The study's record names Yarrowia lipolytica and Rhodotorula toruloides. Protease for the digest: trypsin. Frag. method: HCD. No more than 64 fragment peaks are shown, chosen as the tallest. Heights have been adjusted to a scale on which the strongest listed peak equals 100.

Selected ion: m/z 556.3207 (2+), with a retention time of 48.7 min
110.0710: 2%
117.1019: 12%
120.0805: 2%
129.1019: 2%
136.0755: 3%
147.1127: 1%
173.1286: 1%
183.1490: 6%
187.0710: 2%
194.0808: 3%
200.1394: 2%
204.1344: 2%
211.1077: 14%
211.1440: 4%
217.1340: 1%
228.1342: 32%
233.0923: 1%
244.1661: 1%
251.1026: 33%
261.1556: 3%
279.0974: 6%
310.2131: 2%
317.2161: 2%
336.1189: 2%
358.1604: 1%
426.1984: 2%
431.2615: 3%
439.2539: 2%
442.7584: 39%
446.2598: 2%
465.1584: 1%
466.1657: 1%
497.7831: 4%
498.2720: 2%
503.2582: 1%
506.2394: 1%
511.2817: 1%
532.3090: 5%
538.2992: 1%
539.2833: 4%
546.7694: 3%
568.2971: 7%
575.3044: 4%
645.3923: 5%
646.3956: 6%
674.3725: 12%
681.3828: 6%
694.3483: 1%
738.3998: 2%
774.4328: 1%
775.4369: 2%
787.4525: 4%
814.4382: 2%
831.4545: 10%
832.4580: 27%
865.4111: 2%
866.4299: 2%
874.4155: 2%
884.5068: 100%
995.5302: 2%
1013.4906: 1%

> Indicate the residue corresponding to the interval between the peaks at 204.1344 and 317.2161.
Gap of 113.0817 observed, consistent with residue mass 113.0841 for leucine or isoleucine (L/I).

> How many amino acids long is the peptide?
The peptide has 10 residues.

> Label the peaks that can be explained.
mz,ion
147.1127,y1 +K
204.1344,y2 +G
317.2161,y3 +I
446.2598,y4 +E
575.3044,y5 +E
674.3725,y6 +V
787.4525,y7 +I
884.5068,y8 +P
442.7584,y8(2+)
228.1342,b2 +VQ
129.1019,y1-H2O
995.5302,y9-NH3
497.7831,y9-H2O(2+)
498.2720,y9-NH3(2+)
211.1077,b2-NH3
200.1394,a2
183.1490,internal PI-CO
211.1440,internal PI
310.2131,internal PIV
358.1604,internal VEE
439.2539,internal PIVE
568.2971,internal PIVEE
681.3828,internal PIVEEI

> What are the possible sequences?
1. VQPIVEEIGK	very high

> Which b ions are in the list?
b2.

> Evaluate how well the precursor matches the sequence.
Error -1.5 ppm vs. calculated m/z 556.3215.

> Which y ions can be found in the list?
y1, y2, y3, y4, y5, y6, y7 and y8.